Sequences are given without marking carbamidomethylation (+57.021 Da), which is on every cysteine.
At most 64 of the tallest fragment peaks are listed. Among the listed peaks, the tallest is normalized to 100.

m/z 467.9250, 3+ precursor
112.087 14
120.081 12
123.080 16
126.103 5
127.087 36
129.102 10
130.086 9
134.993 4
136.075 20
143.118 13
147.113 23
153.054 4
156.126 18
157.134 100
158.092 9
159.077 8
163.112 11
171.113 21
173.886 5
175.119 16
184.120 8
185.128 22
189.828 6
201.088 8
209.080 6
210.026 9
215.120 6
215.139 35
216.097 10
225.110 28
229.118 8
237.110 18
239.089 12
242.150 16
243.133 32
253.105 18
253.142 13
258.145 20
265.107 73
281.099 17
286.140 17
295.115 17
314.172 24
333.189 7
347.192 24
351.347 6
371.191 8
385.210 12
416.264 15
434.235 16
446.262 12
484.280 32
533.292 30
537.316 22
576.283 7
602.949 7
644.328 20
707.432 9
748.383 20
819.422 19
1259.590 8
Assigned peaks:
147.113 → y1
347.192 → y3
446.262 → y4
533.292 → y5
748.383 → y7
819.422 → y8
243.133 → b2
314.172 → b3
385.210 → b4
484.280 → b5
129.102 → y1-H2O
130.086 → y1-NH3
258.145 → y2-H2O
215.120 → y4-NH3^2+
644.328 → y6-NH3
215.139 → a2
242.150 → internal AAV
371.191 → internal EAAV
Leading candidate: LEAAVVASQSVAEK (confidence 99%)
Modified residues: none; Chemical formula: C60H104N16O22; Monoisotopic mass: 1400.7511 Da; Precursor error: +1.5 ppm; Intensity explained: 33%; Cleavages seen: 10 of 13; Neutral mass: 1400.753 Da; Order not fixed by the main ion series: L1-E2, S8-Q9, A12-E13

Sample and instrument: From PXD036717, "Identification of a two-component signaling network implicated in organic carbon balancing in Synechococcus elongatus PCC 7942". Species of origin: Synechococcus elongatus PCC 7942 = FACHB-805. Experimental condition: strain: PCC 7942; material: cells; genotype: sucrose export strain (CscB-SPS); extract: streptavidin-enriched biotinylated proteins; comparison: NblS-APEX2 bait versus parent strain without fusion. The protease here was trypsin. These spectra were measured on Q Exactive. Peaks come from MaxQuant's processed lists, in which most multiply charged fragments are given as 1+.